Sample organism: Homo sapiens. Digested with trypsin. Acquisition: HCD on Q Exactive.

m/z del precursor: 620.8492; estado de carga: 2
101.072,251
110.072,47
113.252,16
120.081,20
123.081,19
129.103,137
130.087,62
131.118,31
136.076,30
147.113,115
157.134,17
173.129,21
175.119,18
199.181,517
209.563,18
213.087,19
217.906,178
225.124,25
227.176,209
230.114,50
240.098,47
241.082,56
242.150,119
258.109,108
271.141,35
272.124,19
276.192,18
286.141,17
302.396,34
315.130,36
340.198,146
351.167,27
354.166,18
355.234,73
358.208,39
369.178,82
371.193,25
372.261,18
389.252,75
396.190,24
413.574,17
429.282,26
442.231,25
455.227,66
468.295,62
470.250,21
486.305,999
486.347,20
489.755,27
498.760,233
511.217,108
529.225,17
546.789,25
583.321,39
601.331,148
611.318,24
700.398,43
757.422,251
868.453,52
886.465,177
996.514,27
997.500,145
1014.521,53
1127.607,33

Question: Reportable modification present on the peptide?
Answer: Yes, the following: a diglycine remnant of ubiquitin on K9.

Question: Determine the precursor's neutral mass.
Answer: Neutral mass: 1239.684 Da; formula: (m/z − 1.00728) × 2.

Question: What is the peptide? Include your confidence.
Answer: ILQEGVDPK[GG]K
Confidence: firm

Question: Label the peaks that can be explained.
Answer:
- y1, 147.11
- y2, 389.25
- y3, 486.31
- y4, 601.33
- y5, 700.40
- y6, 757.42
- y7, 886.47
- y8, 1014.52
- y9, 1127.61
- b2, 227.18
- b3, 355.23
- y1-H2O, 129.10
- y1-NH3, 130.09
- y3-H2O, 468.30
- y4-H2O, 583.32
- y7-H2O, 868.45
- y8-H2O, 996.51
- y8-NH3, 997.50
- y8-H2O++, 498.76
- a2, 199.18
- internal DP, 213.09
- internal QE-CO, 230.11
- internal QE-H2O, 240.10
- internal LQ, 242.15
- internal QE, 258.11
- internal GVD, 272.12
- internal EGV, 286.14
- internal QEG, 315.13
- internal PK[GG], 340.20
- internal GVDP, 369.18
- internal LQE, 371.19
- internal DPK[GG], 455.23
- Q immonium, 101.07

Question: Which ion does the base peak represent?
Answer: The ion y3 accounts for m/z 486.305: the last 3 residues (PKK), charge 1+.

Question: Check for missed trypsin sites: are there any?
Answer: No missed sites.

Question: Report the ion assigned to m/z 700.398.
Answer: The m/z 700.398 peak is y5, meaning the last 5 residues (VDPKK), charge 1+.